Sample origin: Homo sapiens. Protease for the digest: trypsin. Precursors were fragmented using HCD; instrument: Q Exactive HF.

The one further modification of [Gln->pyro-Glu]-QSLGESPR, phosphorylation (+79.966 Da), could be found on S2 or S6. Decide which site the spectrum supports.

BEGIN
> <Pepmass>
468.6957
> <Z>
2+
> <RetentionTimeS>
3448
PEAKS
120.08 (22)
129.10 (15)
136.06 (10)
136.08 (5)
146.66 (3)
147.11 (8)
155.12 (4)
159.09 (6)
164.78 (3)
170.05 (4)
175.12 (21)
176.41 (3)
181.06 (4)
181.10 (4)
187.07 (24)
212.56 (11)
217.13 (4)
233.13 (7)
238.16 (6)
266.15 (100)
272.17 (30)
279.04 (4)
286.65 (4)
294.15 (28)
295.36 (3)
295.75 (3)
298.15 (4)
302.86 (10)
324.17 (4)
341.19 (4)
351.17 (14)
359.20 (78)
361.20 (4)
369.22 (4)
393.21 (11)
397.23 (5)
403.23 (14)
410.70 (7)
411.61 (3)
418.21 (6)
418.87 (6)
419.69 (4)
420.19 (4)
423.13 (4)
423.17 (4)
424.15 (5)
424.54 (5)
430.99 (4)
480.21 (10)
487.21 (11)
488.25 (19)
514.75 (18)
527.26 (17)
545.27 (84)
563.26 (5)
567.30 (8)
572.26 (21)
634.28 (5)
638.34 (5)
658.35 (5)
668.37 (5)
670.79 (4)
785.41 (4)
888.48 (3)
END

It sits on S2: [Gln->pyro-Glu]-QS[Phospho]LGESPR. y3 at 359.20, y4 at 488.25 and y5 at 545.27 will fit S2 but will not fit S6.

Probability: 99%
Matched peaks: 175.12 is y1, 181.06 is b2-H3PO4, 187.07 is int. GE, 272.17 is y2, 279.04 is b2, 294.15 is b3-H3PO4, 341.19 is y3-H2O, 351.17 is b4-H3PO4, 359.20 is y3, 480.21 is b5-H3PO4, 488.25 is y4, 527.26 is y5-H2O, 545.27 is y5, 658.35 is y6